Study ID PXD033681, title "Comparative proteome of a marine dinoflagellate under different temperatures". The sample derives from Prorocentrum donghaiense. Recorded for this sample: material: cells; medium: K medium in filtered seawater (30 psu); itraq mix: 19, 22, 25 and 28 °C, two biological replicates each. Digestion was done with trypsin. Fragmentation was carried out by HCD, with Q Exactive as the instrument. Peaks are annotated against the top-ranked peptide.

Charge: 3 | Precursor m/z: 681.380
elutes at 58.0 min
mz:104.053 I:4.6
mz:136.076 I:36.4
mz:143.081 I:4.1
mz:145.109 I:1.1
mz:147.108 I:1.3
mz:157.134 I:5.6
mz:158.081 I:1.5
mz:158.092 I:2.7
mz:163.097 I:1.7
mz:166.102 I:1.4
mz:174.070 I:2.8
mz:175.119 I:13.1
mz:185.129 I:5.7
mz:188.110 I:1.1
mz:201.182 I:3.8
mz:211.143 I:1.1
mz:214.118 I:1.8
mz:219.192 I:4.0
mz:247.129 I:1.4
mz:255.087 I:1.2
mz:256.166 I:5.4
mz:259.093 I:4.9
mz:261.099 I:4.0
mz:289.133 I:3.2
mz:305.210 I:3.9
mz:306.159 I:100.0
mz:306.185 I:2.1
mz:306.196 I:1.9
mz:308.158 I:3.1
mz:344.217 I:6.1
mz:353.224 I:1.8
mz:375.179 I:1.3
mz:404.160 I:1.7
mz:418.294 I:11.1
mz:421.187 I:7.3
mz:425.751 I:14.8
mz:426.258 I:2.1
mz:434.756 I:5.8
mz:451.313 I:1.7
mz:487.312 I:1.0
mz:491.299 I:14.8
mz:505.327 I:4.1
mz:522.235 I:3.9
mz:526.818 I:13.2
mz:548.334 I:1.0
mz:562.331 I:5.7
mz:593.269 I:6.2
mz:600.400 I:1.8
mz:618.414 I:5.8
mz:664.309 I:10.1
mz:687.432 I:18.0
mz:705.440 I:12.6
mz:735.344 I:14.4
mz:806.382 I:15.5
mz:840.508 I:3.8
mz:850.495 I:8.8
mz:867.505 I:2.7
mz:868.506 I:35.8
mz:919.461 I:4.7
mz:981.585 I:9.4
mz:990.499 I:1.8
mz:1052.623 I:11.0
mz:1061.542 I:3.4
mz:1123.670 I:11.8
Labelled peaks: {"175.119": "y(1)", "306.159": "y(2)", "421.187": "y(3)", "522.235": "y(4)", "593.269": "y(5)", "664.309": "y(6)", "735.344": "y(7)", "806.382": "y(8)", "919.461": "y(9)", "990.499": "y(10)", "1061.542": "y(11)", "418.294": "b(1)", "505.327": "b(2)", "618.414": "b(3)", "705.440": "b(4)", "868.506": "b(5)", "981.585": "b(6)", "1052.623": "b(7)", "1123.670": "b(8)", "158.092": "y(1)-NH3", "289.133": "y(2)-NH3", "404.160": "y(3)-NH3", "487.312": "b(2)-H2O", "600.400": "b(3)-H2O", "687.432": "b(4)-H2O", "850.495": "b(5)-H2O", "840.508": "a(5)", "143.081": "AA internal", "157.134": "IA-CO internal", "185.129": "IA internal", "214.118": "AAA internal", "256.166": "IAA internal", "104.053": "imm. M", "136.076": "imm. Y", "305.210": "tag ion"}
Best match: [iTRAQ8plex]-LSLSYIAALAAAATN[Deamidated]MR, 0.99
PTMs: an iTRAQ 8-plex tag on the N-terminus and deamidation on N15; Chemical formula: C83[13C]7H152N23[15N]O27S; Theoretical neutral mass: 2041.1185 Da; Share of listed intensity explained: 78%; Bond coverage: 16 of 16; Stretches of unproven order: none